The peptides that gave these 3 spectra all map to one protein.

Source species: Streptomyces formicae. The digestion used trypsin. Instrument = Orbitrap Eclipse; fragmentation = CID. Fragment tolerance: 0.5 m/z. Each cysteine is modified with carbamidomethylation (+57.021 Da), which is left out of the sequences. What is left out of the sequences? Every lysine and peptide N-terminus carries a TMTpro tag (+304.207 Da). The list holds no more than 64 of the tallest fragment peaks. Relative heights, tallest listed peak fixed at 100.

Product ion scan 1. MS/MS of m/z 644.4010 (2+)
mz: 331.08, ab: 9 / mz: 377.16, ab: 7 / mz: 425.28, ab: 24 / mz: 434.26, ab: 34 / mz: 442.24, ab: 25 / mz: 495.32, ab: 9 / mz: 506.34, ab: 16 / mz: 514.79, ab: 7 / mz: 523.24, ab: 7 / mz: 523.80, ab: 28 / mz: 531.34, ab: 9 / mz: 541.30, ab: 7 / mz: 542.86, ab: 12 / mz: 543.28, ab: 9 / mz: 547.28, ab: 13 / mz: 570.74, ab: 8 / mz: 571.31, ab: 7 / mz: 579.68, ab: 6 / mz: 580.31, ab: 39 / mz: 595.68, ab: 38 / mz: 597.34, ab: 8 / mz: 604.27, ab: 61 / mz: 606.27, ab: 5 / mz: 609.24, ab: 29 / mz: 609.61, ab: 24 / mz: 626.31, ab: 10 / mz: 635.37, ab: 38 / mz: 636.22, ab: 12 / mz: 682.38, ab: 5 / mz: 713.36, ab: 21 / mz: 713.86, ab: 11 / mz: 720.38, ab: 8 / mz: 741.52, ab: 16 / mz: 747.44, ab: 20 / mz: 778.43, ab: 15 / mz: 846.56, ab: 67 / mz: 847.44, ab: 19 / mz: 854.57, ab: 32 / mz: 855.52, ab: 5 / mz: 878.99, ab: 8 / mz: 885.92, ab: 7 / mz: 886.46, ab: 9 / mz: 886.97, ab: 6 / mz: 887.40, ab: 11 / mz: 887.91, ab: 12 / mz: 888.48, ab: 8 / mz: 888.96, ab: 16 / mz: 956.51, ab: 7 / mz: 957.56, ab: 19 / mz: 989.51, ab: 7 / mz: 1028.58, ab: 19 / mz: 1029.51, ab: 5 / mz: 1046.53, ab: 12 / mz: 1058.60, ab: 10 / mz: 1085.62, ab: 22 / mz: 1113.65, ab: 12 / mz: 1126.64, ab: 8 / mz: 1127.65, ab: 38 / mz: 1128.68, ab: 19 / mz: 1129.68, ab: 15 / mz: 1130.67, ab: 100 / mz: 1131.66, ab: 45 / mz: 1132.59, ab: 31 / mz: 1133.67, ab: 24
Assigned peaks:
| m/z | ion |
|---|---|
| 442.24 | y4 |
| 541.30 | y5 |
| 741.52 | y7 |
| 854.57 | y8 |
| 434.26 | b1 |
| 547.28 | b2 |
| 747.44 | b4 |
| 846.56 | b5 |
| 1113.65 | b8 |
| 425.28 | y4-NH3 |
| 523.24 | y5-H2O |
| 606.27 | a3 |
| 635.37 | precursor-H2O++ |
| 847.44 | b5 M+1 |
| 855.52 | y8 M+1 |
Shortlist: {"EISLVPGLR": "98%"}

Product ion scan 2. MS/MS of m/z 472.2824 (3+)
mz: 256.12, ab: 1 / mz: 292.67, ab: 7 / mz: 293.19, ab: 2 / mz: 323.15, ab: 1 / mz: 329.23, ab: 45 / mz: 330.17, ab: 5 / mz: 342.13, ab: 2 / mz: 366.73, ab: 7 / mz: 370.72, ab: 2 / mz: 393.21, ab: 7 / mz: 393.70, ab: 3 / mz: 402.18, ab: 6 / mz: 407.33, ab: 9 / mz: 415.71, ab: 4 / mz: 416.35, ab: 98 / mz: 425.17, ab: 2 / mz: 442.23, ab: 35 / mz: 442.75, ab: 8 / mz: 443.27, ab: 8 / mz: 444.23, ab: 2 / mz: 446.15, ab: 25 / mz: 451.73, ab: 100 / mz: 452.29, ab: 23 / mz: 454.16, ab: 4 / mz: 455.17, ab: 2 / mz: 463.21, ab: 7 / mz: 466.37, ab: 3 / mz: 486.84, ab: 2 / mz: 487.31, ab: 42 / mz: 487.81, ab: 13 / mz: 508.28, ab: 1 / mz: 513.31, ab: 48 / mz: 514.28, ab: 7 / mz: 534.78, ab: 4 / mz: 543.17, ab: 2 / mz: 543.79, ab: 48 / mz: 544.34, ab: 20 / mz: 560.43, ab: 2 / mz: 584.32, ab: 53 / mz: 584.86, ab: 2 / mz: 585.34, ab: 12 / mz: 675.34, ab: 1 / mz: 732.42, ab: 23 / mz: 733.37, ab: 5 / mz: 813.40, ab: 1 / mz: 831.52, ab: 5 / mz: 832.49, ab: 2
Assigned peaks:
| m/z | ion |
|---|---|
| 329.23 | y3 |
| 442.23 | y4 |
| 513.31 | y5 |
| 584.32 | y6 |
| 292.67 | y6++ |
| 732.42 | b5 |
| 831.52 | b6 |
| 416.35 | b6++ |
| 451.73 | b7++ |
| 487.31 | b8++ |
| 543.79 | b9++ |
| 407.33 | b6-H2O++ |
| 442.75 | b7-H2O++ |
| 534.78 | b9-H2O++ |
| 514.28 | y5 M+1 |
| 733.37 | b5 M+1 |
| 832.49 | b6 M+1 |
Shortlist: {"ALADGVAALPGR": "99%"}

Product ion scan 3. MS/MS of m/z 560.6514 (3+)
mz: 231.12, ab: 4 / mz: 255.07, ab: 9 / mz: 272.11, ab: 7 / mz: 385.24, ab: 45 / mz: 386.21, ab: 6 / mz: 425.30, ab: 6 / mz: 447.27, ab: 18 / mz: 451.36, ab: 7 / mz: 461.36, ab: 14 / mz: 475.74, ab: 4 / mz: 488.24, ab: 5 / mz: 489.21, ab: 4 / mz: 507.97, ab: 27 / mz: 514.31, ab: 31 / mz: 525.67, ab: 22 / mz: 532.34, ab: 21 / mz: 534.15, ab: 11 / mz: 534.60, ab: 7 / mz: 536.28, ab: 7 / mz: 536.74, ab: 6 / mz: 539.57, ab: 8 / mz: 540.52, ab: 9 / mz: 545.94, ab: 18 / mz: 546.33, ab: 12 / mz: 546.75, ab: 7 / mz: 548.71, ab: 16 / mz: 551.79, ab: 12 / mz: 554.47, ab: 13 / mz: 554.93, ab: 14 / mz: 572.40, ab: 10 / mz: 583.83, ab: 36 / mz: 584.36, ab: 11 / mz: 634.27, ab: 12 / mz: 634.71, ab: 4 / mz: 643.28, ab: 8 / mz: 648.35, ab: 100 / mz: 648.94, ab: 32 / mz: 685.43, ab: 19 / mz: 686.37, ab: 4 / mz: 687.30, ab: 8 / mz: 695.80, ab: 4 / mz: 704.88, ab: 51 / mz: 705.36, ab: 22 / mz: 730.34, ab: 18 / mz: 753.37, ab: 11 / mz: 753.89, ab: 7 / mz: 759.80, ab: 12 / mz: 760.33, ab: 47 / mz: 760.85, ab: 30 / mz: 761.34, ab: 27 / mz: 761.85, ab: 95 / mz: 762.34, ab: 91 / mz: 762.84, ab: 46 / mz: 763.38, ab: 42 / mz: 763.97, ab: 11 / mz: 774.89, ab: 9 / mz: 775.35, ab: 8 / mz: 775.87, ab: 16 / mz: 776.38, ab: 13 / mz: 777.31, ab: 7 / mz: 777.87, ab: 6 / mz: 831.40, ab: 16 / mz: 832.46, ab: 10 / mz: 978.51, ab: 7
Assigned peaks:
| m/z | ion |
|---|---|
| 272.11 | y2 |
| 385.24 | y3 |
| 514.31 | y4 |
| 643.28 | y5 |
| 730.34 | y6 |
| 831.40 | y7 |
| 978.51 | y8 |
| 546.33 | y9++ |
| 461.36 | b1 |
| 231.12 | b1++ |
| 532.34 | b2 |
| 425.30 | b5++ |
| 475.74 | b6++ |
| 583.83 | b8++ |
| 648.35 | b9++ |
| 704.88 | b10++ |
| 753.37 | b11++ |
| 572.40 | b3-NH3 |
| 685.43 | b4-NH3 |
| 554.93 | precursor-H2O+++ |
| 386.21 | y3 M+1 |
| 686.37 | b4-NH3 M+1 |
Shortlist: {"RAGLFTSEELPR": "99%"}

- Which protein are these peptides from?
  Aromatic ring-opening dioxygenase (KY5_2589c, A0A291Q7Y4).

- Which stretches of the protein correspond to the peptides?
  EISLVPGLR (31-39), RAGLFTSEELPR (75-86), ALADGVAALPGR (166-177).

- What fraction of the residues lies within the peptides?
  In residues: 33 of 306, or 11%.